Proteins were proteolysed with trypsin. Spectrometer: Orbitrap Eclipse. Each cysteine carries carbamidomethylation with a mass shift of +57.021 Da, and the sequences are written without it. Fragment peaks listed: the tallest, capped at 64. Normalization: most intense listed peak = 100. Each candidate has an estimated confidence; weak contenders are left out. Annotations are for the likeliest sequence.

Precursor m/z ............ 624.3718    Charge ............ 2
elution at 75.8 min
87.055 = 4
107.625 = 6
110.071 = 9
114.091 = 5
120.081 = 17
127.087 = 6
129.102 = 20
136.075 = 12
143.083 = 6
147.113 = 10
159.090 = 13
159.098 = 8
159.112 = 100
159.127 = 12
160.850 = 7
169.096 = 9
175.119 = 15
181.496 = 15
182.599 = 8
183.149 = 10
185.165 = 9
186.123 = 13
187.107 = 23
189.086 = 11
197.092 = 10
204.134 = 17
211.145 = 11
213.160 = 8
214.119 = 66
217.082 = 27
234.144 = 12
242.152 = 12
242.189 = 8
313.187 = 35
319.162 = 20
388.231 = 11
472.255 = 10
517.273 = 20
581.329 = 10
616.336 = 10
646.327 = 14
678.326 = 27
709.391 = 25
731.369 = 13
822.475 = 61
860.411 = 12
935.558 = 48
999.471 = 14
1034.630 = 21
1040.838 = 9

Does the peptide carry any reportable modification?
No modification to report.

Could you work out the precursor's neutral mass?
It is 1246.729 Da, since (m/z − 1.00728) × 2 gives that value.

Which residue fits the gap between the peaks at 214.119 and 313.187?
The spacing of 99.068 matches valine (V), whose residue mass is 99.068.

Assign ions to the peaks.
87.055: imm N, 129.102: y_1-H2O, 136.075: imm Y, 147.113: y_1, 186.123: a_2, 197.092: b_2-NH3, 214.119: b_2, 234.144: y_2, 313.187: b_3, 581.329: y_5, 709.391: y_6, 822.475: y_7, 935.558: y_8, 1034.630: y_9

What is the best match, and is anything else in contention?
VNVLLQAYISK
Posterior probability: 99%